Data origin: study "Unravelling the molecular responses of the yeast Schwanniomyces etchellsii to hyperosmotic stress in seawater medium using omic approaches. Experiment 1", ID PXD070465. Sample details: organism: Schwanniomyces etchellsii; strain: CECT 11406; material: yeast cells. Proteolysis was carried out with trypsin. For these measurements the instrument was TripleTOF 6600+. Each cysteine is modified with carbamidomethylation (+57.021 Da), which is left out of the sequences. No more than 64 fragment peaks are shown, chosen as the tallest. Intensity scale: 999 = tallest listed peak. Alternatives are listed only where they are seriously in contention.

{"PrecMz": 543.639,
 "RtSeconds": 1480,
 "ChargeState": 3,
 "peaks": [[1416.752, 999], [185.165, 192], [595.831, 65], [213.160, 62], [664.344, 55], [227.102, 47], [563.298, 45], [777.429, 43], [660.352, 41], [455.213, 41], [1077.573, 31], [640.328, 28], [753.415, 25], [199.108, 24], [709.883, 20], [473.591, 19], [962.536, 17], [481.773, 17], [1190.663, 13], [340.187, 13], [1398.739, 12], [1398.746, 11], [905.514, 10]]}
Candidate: VIPEMLTTSNGVLVR (prob. 0.60)
Precursor neutral mass: 1627.895 Da
Fragment matches: y11 = 1190.663, y11^2 = 595.831, y12^2 = 660.352, y13 = 1416.752, b2 = 213.160, y13-18 = 1398.739, a2 = 185.165, int. PE-28 = 199.108, int. PE = 227.102, int. IPE = 340.187